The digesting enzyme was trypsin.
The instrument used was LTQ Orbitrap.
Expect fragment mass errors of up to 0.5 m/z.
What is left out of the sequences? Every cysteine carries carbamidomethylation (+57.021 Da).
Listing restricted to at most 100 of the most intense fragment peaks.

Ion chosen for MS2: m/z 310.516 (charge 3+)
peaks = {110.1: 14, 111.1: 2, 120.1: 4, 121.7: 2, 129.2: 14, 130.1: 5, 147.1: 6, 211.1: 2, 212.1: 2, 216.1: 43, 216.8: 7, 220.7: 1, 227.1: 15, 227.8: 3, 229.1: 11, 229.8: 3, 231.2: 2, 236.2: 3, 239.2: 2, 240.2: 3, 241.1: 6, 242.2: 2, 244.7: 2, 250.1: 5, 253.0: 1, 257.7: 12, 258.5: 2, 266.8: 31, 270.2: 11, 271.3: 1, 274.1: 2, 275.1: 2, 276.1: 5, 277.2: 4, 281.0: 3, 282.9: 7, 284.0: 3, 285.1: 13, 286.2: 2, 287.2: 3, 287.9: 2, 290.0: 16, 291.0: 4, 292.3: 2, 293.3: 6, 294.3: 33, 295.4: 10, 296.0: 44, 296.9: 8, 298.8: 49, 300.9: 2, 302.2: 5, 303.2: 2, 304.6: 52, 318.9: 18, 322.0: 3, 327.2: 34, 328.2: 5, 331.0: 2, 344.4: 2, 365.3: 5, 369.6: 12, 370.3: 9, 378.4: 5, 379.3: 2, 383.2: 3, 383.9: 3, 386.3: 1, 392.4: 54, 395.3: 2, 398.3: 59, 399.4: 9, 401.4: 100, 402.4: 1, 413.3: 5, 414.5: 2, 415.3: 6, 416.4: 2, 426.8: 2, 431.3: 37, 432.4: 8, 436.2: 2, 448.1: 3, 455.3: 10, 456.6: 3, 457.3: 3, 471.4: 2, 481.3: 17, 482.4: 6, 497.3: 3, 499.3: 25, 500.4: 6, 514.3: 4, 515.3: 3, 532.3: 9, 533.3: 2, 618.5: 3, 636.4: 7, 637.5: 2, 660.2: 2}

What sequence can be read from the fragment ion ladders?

Precursor neutral mass is 928.526 Da (m/z 310.516, charge state 3+).

With water plus a proton (19.018) as the starting point, the y ladder from the C-terminus reads:
y1 147.1: +128.1 = K/Q
y2 294.3: +147.2 = F
y3 431.3: +137.0 = H
y4 532.3: +101.0 = T
Between the last y ion and the whole peptide (MH+): 397.2 = a gap, left open

Start at 1.007 (a proton) and follow the b series from the N-terminus:
b2 270.2: +269.2 = a gap that may be L/I + R (this step gives no order)
b3 327.2: +57.0 = G
b4 398.3: +71.1 = A
b5 499.3: +101.0 = T
b6 636.4: +137.1 = H
Remaining mass between the last b ion and MH+ - H2O: 275.1 = a gap that may be C(+57.02) + D, or F + K/Q, or K/Q + M(+15.99) (this step gives no order)

So far the sequence reads {269.2}GATHF(K/Q), with masses in place of the unread parts.

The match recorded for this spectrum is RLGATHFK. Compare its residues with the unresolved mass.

Gap 269.2 -> RL (269.185)
Whole peptide: calculated 928.524 Da, measured 928.526.

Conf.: high, 99%
What each peak is: y1 = 147.1 | y2 = 294.3 | y3 = 431.3 | y3^2 = 216.1 | y4 = 532.3 | y4^2 = 266.8 | y5^2 = 302.2 | b2 = 270.2 | b3 = 327.2 | b4 = 398.3 | b5 = 499.3 | b6 = 636.4 | b6^2 = 318.9 | b7^2 = 392.4 | y3-18 = 413.3 | y4-18^2 = 257.7 | b5-18 = 481.3 | a1 or y1-18 = 129.2 | precursor-18^3 = 304.6 | immonium H = 110.1 | immonium F = 120.1 | b4 13C = 399.4 | y3 13C = 432.4 | b5 13C = 500.4 | y4 13C = 533.3 | b6 13C = 637.5